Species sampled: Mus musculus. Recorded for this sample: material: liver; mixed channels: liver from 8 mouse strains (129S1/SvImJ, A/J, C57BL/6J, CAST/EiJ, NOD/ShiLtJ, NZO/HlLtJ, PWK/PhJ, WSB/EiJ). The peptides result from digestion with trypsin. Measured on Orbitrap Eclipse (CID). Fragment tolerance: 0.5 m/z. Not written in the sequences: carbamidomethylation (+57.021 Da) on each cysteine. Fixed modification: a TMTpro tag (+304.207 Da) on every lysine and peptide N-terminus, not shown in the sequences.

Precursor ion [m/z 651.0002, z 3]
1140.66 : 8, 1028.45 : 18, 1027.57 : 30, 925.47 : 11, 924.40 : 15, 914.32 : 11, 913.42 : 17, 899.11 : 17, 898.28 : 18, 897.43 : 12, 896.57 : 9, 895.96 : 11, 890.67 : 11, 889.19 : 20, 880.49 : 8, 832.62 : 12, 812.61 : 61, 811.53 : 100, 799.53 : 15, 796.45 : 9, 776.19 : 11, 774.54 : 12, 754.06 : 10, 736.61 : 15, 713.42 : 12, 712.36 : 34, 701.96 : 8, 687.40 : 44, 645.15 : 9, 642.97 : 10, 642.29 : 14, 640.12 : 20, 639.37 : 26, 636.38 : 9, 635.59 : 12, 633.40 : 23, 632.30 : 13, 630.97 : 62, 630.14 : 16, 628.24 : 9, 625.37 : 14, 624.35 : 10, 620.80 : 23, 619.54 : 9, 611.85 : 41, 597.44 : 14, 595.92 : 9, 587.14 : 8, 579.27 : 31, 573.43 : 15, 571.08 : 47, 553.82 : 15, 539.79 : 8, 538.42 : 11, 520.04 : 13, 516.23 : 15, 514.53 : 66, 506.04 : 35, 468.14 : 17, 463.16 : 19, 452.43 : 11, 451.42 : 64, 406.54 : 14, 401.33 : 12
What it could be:
  YEDSNNLGT[Formyl]SHLLR [0.55]
  YEDSNNLGTS[Formyl]HLLR [0.30]
Too few site-determining ions to place the modification firmly.
Taxon: Mus musculus
Labelled peaks, assuming the first: 401.33 y3, 406.54 y7^2, 520.04 y9^2, 538.42 y4, 571.08 b7^2, 579.27 b2-H2O, 597.44 b2, 625.37 y5, 645.15 parent-H2O^3, 712.36 b3, 713.42 b3 iso1, 776.19 b11^2, 799.53 b4, 811.53 y7, 812.61 y7 iso1, 832.62 b12^2, 889.19 b13^2, 913.42 b5, 914.32 b5 iso1, 924.40 y8, 925.47 y8 iso1, 1027.57 b6, 1028.45 b6 iso1, 1140.66 b7